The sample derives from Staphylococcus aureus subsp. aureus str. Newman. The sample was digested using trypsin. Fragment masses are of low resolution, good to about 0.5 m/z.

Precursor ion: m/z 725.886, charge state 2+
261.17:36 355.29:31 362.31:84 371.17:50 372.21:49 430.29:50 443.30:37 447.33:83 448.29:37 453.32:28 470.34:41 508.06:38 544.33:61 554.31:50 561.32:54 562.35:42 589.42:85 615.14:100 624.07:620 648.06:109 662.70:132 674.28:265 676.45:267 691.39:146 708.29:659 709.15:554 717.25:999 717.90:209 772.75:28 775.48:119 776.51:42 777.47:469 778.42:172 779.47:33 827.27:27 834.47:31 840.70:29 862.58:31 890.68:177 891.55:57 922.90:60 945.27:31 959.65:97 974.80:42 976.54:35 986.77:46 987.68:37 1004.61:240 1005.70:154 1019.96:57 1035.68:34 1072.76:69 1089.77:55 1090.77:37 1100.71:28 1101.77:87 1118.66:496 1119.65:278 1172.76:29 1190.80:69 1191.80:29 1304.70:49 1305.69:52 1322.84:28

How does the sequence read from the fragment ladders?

Precursor (2+) at m/z 725.886: neutral mass 1449.757 Da.

For the y series, read from the C-terminus and start from water plus a proton (19.018):
y2 261.17: +242.15 = a gap that may be E + L/I, or K/Q + N (this step gives no order)
y3 362.31: +101.14 = T
y5 589.42: +227.11 = a gap that may be A + R, or K/Q + V, or L/I + N (this step gives no order)
y6 676.45: +87.03 = S
y7 777.47: +101.02 = T
y8 890.68: +113.21 = L/I
y9 1004.61: +113.93 = N
y10 1118.66: +114.05 = N
From the final y ion to the full peptide (MH+): 332.10 = residues not identified by this step

Starting from a proton (1.007), the b series reads from the N-terminus:
b(n) 447.33: +446.32 = residues not identified by this step
b(n) 561.32: +113.99 = N
b(n) 775.48: +214.16 = a gap that may be D + V, or L/I + T (this step gives no order)
b(n) 862.58: +87.10 = S
b(n) 976.54: +113.96 = N
b(n) 1089.77: +113.23 = L/I
b(n) 1190.80: +101.03 = T
b(n) 1304.70: +113.90 = N
The gap from the last b ion to the whole peptide (MH+, less water) is 128.05, which corresponds to K/Q

What the steps support is <gap 332.10>NNLTSNLTN(K/Q); they leave the rest open. Read L as L or I.

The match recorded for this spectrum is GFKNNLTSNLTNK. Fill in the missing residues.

332.10: GFK, 332.185 by calculation
The peptide's calculated mass is 1449.758 Da.

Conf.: confident, 99%
Assignments: 261.17 is y2+ | 362.31 is y3+ | 430.29 is b4-NH3+ | 447.33 is b4+ | 544.33 is b5-NH3+ | 561.32 is b5+ | 589.42 is y5+ | 615.14 is y11-H2O++ | 624.07 is y11++ | 676.45 is y6+ | 717.25 is precursor-H2O++ | 775.48 is b7+ | 776.51 is b7+ isotope | 777.47 is y7+ | 778.42 is y7+ isotope | 862.58 is b8+ | 890.68 is y8+ | 891.55 is y8+ isotope | 959.65 is b9-NH3+ | 976.54 is b9+ | 1004.61 is y9+ | 1005.70 is y9+ isotope | 1072.76 is b10-NH3+ | 1089.77 is b10+ | 1090.77 is b10+ isotope | 1100.71 is y10-H2O+ | 1118.66 is y10+ | 1119.65 is y10+ isotope | 1172.76 is b11-H2O+ | 1190.80 is b11+ | 1191.80 is b11+ isotope | 1304.70 is b12+